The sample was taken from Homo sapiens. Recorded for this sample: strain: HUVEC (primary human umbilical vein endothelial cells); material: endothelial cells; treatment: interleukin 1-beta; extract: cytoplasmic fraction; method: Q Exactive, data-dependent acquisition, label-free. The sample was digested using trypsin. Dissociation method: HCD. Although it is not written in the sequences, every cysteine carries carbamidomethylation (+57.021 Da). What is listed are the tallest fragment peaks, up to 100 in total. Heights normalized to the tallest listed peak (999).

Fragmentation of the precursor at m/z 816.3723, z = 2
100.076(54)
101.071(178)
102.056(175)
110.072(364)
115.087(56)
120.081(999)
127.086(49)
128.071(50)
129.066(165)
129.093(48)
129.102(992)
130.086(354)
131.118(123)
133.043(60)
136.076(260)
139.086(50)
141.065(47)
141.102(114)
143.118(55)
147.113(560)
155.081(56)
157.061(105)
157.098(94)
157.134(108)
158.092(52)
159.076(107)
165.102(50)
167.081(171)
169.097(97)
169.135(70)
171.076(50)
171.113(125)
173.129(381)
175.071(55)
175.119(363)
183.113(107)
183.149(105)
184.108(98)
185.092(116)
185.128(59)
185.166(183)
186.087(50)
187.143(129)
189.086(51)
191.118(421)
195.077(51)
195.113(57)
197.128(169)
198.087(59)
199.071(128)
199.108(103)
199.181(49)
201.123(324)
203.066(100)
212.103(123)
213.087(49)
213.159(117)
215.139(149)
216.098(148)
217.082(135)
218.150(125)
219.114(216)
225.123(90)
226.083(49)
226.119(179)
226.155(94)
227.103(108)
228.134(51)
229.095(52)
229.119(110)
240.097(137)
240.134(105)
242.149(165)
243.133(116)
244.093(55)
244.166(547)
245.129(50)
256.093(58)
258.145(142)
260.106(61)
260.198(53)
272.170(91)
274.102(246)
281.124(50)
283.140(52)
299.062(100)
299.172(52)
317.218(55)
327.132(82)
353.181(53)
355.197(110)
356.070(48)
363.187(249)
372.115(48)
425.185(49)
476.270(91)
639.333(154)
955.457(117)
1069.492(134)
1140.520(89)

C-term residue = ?
K, lysine.

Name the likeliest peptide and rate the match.
FASDAANGMQYLSEK
Estimated probability: 99%
Lower-ranked matches: n/a

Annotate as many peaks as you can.
imm. Q = 101.071, imm. E = 102.056, imm. F = 120.081, y1-H2O = 129.102, y1-NH3 = 130.086, imm. Y = 136.076, y1 = 147.113, a2 = 191.118, b2 = 219.114, internal-ASD-H2O = 256.093, y2-H2O = 258.145, internal-ASD = 274.102, y3 = 363.187, y4 = 476.270, y5 = 639.333, y8 = 955.457, y9 = 1069.492, y10 = 1140.520

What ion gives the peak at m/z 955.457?
The peak at m/z 955.457 comes from y8, that is, the last 8 residues (GMQYLSEK), charge 1+.

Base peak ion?
mz=120.081; ion=imm. F; description=the immonium ion of phenylalanine

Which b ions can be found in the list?
b2.

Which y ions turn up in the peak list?
y1, y3, y4, y5, y8, y9 and y10.